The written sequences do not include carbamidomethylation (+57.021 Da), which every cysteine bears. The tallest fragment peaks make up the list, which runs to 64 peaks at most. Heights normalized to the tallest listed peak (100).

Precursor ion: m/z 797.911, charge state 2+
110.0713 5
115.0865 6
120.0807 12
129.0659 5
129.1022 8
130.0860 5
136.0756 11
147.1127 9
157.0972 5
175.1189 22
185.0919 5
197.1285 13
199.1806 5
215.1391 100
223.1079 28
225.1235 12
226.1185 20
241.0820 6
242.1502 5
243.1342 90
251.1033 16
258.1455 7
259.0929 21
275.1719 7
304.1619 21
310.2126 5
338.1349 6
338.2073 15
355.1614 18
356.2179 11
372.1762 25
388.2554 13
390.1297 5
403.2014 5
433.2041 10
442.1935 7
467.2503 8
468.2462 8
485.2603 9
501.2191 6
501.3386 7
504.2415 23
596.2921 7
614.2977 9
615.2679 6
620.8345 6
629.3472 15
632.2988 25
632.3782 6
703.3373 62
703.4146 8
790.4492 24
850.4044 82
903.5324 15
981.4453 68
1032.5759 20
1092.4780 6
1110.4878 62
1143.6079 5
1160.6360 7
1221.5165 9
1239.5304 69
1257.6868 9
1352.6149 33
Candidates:
1. SYSPQEISAMILQK: 99%
Molecular formula: C70H115N17O23S; Calculated mass: 1593.8072 Da; Bond coverage: 12 of 13; Neutral mass: 1593.807 Da; Order not shown by the fragments: S1-Y2
Peak assignments: y1 147.1127, y2 275.1719, y3 388.2554, y4 501.3386, y5 632.3782, y6 703.4146, y7 790.4492, y8 903.5324, y9 1032.5759, y10 1160.6360, y11 1257.6868, y11^2 629.3472, b2 251.1033, b3 338.1349, y1-H2O 129.1022, y1-NH3 130.0860, y2-NH3 258.1455, y10-NH3 1143.6079, y11-NH3^2 620.8345, a2 223.1079, imm. Y 136.0756
Likely also present: EIIEEMFAQAEER (2+, m/z 797.87): y1 175.1189, b2 243.1342, y2 304.1619, b3 356.2179, y3 433.2041, b4 485.2603, y4 504.2415, y5 632.2988, y6 703.3373, y7 850.4044, y8 981.4453, y9 1110.4878, y10 1239.5304, y11 1352.6149

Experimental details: The digest was prepared with trypsin. Which instrument and fragmentation? Orbitrap Exploris 480 and HCD.